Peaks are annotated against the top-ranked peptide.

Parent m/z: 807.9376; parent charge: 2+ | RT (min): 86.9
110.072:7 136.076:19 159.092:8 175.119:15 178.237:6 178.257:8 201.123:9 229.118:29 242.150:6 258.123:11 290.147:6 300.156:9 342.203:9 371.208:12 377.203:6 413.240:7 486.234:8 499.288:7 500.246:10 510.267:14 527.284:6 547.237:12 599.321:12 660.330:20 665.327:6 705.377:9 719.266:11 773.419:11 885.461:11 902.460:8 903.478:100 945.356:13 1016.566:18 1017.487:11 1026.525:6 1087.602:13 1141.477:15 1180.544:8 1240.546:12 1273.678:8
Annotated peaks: y9 = 903.478, b2 = 229.118, y10 = 1016.566, b4-18 = 510.267, y11 = 1087.602, int(IWA) = 371.208, b5 = 599.321, int(WA) = 258.123, y9-18 = 885.461, a2 = 201.123, b3 = 342.203, y7 = 705.377, imm(W) = 159.092, y12 = 1273.678, int(PTGTGI) = 527.284, y3 = 377.203
Rank 1: VEIWAIPTGTGITEK (0.99)
Modified residues: none
Calculated monoisotopic mass: 1613.8665 Da
Matched intensity: 54%
Observed mass: 1613.861 Da

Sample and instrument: The origin of the sample is Moorella thermoacetica ATCC 39073. The sample: strain: ATCC 39073. The protease here was trypsin. Instrument: Orbitrap Fusion Lumos; fragmentation: HCD.